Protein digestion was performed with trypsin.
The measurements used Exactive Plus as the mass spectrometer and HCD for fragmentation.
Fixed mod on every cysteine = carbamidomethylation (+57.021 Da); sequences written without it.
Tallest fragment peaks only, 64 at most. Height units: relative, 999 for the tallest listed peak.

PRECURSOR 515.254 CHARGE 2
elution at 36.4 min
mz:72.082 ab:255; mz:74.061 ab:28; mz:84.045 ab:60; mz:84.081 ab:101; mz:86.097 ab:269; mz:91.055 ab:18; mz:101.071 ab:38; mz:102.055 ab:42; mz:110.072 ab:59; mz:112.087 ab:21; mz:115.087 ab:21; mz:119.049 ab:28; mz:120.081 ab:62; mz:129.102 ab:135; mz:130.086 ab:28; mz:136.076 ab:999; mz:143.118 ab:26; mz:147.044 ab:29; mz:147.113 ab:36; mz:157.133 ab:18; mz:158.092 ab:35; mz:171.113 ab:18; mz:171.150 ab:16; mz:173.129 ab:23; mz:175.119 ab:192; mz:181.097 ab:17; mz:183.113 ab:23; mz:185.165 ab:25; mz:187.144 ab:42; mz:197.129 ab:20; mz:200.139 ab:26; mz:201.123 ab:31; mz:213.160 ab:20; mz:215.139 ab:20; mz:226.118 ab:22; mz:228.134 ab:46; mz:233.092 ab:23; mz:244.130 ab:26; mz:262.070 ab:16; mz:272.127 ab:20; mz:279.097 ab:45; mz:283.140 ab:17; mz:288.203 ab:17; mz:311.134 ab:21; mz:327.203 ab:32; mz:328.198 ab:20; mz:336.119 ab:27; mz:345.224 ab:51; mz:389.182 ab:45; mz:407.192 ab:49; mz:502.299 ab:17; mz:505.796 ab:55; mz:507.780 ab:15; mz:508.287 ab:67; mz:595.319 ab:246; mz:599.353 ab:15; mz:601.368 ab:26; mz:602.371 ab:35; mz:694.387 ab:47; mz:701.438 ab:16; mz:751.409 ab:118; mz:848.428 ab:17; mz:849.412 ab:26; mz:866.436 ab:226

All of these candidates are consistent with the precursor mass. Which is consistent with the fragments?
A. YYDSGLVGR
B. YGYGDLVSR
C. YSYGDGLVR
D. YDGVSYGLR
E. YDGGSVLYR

The peptide is YDGVSYGLR (D). Number of matched b and y ions: 2 for A, 2 for B, 2 for C, 10 for D and 6 for E.

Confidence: firm
Marked peaks:
Imm-V	72.082
Imm-L/I	86.097
Imm-R-NH3	112.087
Imm-Y	136.076
int. GL-CO	143.118
y1-NH3	158.092
int. GL	171.113
y1	175.119
int. GVS-H2O	226.118
int. GVS	244.130
b2	279.097
y2	288.203
y3-NH3	328.198
b3	336.119
y3	345.224
int. GVSY	407.192
y4	508.287
y5	595.319
y6	694.387
y7	751.409
y8-H2O	848.428
y8-NH3	849.412
y8	866.436